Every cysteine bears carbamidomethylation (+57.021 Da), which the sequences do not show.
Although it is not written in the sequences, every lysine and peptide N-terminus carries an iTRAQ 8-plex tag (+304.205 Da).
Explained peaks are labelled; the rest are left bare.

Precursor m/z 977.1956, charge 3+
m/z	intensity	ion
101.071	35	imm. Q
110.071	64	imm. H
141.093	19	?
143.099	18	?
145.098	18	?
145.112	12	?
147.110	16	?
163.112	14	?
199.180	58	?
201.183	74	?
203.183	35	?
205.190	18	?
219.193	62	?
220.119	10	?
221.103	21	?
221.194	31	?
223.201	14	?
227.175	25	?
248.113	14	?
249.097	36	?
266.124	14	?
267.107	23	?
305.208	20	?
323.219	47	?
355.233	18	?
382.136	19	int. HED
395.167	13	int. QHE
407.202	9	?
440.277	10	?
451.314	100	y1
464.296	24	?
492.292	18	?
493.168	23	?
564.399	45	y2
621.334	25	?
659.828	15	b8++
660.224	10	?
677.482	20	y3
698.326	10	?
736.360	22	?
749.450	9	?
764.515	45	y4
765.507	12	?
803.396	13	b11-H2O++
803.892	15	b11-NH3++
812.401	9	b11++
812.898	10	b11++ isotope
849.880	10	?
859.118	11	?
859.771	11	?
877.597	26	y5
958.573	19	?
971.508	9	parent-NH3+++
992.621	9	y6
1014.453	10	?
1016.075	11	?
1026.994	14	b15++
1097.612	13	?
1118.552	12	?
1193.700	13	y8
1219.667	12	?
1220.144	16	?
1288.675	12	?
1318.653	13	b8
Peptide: IIQHEDYN(deam)GFTISNDISLLK, probability 85%
Modifications: deamidation on N8; Formula: C118[13C]14H209N31[15N]2O41; Precursor error: -1.5 ppm; Cleavages seen: 9 of 19; Measured neutral mass: 2928.565 Da

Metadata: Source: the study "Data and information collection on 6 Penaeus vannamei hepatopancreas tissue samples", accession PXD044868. Sample species: Penaeus vannamei. The sample: material: hepatopancreas; treatment: white spot syndrome virus infection; time: 12 h post infection. Protein digestion was performed with trypsin. The experiment used Q Exactive HF as its mass spectrometer.